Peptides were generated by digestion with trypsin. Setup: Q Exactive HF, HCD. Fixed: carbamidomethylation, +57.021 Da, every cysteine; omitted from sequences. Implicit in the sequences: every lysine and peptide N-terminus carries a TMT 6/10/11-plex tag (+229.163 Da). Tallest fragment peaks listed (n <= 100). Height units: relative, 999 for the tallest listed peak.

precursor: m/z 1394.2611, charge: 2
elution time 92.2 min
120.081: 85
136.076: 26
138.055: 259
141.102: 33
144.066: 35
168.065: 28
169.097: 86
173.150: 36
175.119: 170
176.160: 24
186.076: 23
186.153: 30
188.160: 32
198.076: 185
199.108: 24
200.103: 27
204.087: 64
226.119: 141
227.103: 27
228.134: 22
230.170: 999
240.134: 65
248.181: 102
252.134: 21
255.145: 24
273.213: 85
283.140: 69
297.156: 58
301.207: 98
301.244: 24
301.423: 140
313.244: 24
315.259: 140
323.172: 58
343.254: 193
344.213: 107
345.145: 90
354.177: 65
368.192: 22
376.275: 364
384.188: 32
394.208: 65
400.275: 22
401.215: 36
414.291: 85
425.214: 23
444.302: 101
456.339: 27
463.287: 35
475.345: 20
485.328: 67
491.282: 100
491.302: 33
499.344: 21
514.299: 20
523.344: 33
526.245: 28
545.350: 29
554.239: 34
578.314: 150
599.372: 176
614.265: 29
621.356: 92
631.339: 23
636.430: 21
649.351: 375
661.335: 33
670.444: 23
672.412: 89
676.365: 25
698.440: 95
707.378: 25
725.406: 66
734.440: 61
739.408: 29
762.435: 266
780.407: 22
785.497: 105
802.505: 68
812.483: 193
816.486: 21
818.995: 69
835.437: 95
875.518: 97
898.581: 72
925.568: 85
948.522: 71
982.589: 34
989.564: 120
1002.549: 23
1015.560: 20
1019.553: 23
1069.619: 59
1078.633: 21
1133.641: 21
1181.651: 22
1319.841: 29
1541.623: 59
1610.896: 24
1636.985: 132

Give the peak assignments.
376.275 (y1 +K); 491.302 (y2 +D); 707.378 (y4 +SE); 835.437 (y6 +GA); 948.522 (y7 +I); 1019.553 (y8 +A); 344.213 (b1 +N); 491.282 (b2 +F); 578.314 (b3 +S); 649.351 (b4 +A); 762.435 (b5 +I); 875.518 (b6 +I); 989.564 (b7 +N); 631.339 (b4-H2O); 463.287 (a2); 621.356 (a4); 734.440 (a5); 297.156 (int(PQA)); 323.172 (int(PPQ)); 394.208 (int(PPQA)); 554.239 (int(PPQAC)); 120.081 (imm(F)); 230.170 (cleaved tag)

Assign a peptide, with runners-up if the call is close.
NFSAIINPPQACILAIGASEDK [very high, 99%]

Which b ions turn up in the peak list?
b1, b2, b3, b4, b5, b6 and b7.